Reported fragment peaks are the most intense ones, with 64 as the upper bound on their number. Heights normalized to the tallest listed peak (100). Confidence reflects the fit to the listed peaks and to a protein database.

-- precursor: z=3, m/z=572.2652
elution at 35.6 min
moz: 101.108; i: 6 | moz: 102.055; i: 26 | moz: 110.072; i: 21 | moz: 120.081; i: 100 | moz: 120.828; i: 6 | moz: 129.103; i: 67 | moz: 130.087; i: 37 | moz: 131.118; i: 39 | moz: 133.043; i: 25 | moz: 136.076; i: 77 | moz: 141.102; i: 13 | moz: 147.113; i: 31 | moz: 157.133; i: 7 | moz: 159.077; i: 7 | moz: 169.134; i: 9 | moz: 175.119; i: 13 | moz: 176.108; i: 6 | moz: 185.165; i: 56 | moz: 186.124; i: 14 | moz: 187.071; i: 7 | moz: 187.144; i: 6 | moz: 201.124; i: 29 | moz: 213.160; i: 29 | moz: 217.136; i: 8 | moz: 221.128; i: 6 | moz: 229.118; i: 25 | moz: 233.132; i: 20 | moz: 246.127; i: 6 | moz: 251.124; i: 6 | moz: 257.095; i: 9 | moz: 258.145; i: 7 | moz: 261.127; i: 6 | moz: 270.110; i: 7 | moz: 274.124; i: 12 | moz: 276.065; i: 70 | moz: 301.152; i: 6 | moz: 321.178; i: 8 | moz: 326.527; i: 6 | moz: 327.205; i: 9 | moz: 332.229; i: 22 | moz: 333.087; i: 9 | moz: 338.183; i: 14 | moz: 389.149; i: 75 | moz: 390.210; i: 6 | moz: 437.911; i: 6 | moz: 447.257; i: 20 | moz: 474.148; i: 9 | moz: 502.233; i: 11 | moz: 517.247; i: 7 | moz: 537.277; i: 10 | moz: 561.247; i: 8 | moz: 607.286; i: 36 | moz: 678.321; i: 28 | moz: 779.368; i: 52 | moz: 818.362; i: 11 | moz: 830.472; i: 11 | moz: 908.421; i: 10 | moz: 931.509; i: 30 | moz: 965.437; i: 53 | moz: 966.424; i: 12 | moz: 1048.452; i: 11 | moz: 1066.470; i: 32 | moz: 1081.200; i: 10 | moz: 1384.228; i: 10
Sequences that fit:
- LC(cam)DLFTGETAC(cam)DGKK (99%)
Molecular formula: C71H115N19O26S2; Monoisotopic mass: 1713.7702 Da; Error: +2.1 ppm; Share of listed intensity explained: 49%; Bonds covered: 12 of 14; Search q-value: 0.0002; Measured neutral mass: 1713.774 Da
Explained peaks:
Imm-F 120.08
b3 389.15
y1-H2O 129.10
y9 965.44
y7 779.37
y1-NH3 130.09
y5 607.29
y10 1066.47
y1 147.11
y6 678.32
Imm-E 102.06
Imm-C(cam) 133.04
y3 332.23
y4 447.26
b2 274.12
b4 502.23
y8 908.42
internal C(cam)DG 333.09
a2 246.13
Imm-K 101.11
internal DGK 301.15

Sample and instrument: Sample conditions: organism: Treponema pedis; material: cell pellet. The protein sample was treated with trypsin for digestion. Source instrument: Q Exactive.